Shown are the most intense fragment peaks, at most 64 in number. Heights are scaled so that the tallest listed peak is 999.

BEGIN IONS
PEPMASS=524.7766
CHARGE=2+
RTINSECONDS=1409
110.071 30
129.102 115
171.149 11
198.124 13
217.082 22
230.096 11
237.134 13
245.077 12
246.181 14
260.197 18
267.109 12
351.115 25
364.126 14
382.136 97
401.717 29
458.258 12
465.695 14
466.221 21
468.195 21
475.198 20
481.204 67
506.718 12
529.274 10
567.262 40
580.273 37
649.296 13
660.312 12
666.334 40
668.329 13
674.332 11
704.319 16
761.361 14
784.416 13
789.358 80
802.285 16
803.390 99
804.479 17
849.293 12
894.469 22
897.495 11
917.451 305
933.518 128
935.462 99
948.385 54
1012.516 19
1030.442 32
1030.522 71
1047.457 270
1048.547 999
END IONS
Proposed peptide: DERKMEKL (confidence 99%)
Mods: none; Formula: C43H77N13O15S; Calculated monoisotopic mass: 1047.5383 Da; Mass error: +0.3 ppm; Explained intensity: 53%; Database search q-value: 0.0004; Protein match: Talin-2 (TLN2, Q9Y4G6); Order not shown by the fragments: R3-K4
Annotated peaks: y2 = 260.197 | y6 = 804.479 | y7 = 933.518 | b2 = 245.077 | b4 = 529.274 | b5 = 660.312 | b6 = 789.358 | b7 = 917.451 | y7-H2O^2 = 458.258 | a2 = 217.082 | a6 = 761.361 | p = 1048.547

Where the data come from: Sampled organism(s): Homo sapiens. Conditions of this sample: material: primary tumor tissue (large intestine); clinical group: colorectal adenocarcinoma; extract: HLA class I peptides (W6/32 immunoprecipitation). The spectra come from peptides that were not subjected to protease digestion. Measurements were performed with Orbitrap Ascend as the instrument.